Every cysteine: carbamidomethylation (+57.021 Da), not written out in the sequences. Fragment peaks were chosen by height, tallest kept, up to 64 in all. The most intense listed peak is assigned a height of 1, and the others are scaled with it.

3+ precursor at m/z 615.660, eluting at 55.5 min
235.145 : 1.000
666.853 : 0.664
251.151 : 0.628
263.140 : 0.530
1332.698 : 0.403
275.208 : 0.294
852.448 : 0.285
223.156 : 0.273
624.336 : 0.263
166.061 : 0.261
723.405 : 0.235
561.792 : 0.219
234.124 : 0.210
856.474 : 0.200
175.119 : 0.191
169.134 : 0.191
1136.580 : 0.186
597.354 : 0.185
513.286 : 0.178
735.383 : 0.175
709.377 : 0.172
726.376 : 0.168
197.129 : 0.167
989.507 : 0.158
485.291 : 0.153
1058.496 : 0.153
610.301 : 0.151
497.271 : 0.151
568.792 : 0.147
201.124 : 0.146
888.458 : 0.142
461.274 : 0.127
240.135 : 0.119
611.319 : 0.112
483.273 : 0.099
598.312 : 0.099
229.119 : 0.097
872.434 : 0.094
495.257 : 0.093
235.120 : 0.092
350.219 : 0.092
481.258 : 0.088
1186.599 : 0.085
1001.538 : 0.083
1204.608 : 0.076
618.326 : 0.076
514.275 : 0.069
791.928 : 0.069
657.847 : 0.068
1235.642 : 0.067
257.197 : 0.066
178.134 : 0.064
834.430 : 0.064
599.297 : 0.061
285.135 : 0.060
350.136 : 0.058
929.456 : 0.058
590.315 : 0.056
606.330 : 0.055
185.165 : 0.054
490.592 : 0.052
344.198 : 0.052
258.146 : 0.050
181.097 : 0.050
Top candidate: YVLHPVFHEVYGEKK, 99%
Elemental formula: C89H129N21O22 | Monoisotopic mass: 1843.9621 Da | Backbone bonds with an ion: 11 of 14 | Protein: Transferrin (692564, O97158) | Location: 437-451 | Species: Bombyx mori
Fragment matches: internal-PV-CO at 169.134, internal-PV at 197.129, internal-EV-CO at 201.124, internal-LH-CO at 223.156, internal-EV at 229.119, internal-HP at 235.120, a2 at 235.145, internal-EK-H2O at 240.135, internal-LH at 251.151, y2-H2O at 257.197, internal-EK at 258.146, b2 at 263.140, y2 at 275.208, internal-FH at 285.135, internal-PVF at 344.198, internal-YGE at 350.136, internal-VLH at 350.219, y4 at 461.274, internal-HPVF at 481.258, a4 at 485.291, y12+++ at 490.592, y8++ at 495.257, b8++ at 497.271, b4 at 513.286, b9++ at 561.792, y9++ at 568.792, y5-H2O at 606.330, internal-PVFHE at 610.301, y10++ at 618.326, y5 at 624.336, y11-H2O++ at 657.847, y11++ at 666.853, y6 at 723.405, y12-H2O++ at 726.376, y12++ at 735.383, y13++ at 791.928, y7 at 852.448, b7 at 856.474, y8 at 989.507, y9 at 1136.580, y10 at 1235.642, y11 at 1332.698

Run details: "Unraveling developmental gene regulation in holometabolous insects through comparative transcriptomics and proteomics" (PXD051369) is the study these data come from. The sample was taken from Bombyx mori. Protein digestion was performed with trypsin. Fragmentation by HCD; spectra measured on Orbitrap Exploris 480.